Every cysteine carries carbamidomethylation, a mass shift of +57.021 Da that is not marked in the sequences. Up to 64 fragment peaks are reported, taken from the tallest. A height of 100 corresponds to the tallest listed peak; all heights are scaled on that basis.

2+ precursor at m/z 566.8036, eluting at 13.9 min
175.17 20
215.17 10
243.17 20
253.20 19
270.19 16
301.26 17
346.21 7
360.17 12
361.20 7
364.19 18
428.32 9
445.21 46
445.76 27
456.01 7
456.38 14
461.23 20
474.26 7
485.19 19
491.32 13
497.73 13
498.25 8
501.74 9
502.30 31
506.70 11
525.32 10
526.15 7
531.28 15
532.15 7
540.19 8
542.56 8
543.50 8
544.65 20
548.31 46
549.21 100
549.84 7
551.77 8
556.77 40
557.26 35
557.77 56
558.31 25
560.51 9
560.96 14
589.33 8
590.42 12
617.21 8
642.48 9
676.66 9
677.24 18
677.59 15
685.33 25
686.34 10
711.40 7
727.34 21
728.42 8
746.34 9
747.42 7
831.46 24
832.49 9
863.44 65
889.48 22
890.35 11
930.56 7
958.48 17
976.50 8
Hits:
1) LRGESVSTGAR [high]
Error: -6.2 ppm | Matched intensity: 26% | Organism: Prymnesium parvum
Labelled peaks: 863.44: y9, 557.77: p-H2O^2+, 175.17: y1, 253.20: b2-NH3, 677.24: y7, 958.48: b10, 270.19: b2, 456.38: b4, 491.32: y5, 590.42: y6, 525.32: b5-H2O, 428.32: a4, 642.48: b6, 711.40: b7-H2O, 930.56: a10, 474.26: y5-NH3

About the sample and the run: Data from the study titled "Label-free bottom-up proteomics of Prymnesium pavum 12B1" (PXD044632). The sample was taken from Prymnesium parvum. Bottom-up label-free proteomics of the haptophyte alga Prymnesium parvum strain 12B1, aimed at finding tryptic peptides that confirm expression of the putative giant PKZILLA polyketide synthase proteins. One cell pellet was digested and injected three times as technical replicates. Conditions of this sample: strain: 12B1; material: lyophilized cell pellet; extract: tryptic peptides (urea/SDS lysate). Digestion enzyme: trypsin. Acquisition: CID on Orbitrap Fusion. Fragments were measured at unit resolution, so match them within 0.5 m/z.